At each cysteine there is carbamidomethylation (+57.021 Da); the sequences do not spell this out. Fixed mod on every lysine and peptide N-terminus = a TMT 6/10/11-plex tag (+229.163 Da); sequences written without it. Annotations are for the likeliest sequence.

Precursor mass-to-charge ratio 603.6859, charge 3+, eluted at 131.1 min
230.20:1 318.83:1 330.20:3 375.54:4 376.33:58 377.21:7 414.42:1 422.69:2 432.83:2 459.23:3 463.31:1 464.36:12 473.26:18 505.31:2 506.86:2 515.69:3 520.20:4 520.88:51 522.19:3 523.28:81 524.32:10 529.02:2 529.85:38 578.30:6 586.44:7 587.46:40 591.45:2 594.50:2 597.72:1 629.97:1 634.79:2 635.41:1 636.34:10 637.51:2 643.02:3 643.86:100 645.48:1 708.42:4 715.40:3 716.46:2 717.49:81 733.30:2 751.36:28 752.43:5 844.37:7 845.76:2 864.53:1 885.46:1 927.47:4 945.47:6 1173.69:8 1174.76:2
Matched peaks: y1 376.33, y1 13C 377.21, b7-18^2+ 464.36, b7^2+ 473.26, b8-18^2+ 520.88, y2 523.28, y2 13C 524.32, b8^2+ 529.85, b9-18^2+ 578.30, b4 586.44, b9^2+ 587.46, y3 636.34, y3 13C 637.51, b10^2+ 643.86, b11-18^2+ 708.42, b5 715.40, b11^2+ 717.49, y4-18 733.30, y4 751.36, y4 13C 752.43, b6 844.37, b7-18 927.47, b7 945.47, b9 1173.69, b9 13C 1174.76
Possible identities: {"AITAQ(+0.98)ETIDLFK": "98%"}
Mods: deamidation on Q5 | Formula: C77[13C]8H139N15[15N]2O25 | Calculated monoisotopic mass: 1808.0337 Da | Mass error: +1.2 ppm | Cleavages seen: 8 of 11 | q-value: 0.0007 | Protein's organism: Paratrimastix pyriformis | Stretches of unproven order: A1-A4

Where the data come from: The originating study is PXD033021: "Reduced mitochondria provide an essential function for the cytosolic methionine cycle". This one is from Paratrimastix pyriformis. Sample details: material: cells; tmt channels: differential centrifugation subcellular fractions (LOPIT). Proteolysis: trypsin. The instrument in this experiment was Orbitrap Fusion; ions were fragmented by CID. MS2 resolution: low (0.5 m/z tolerance).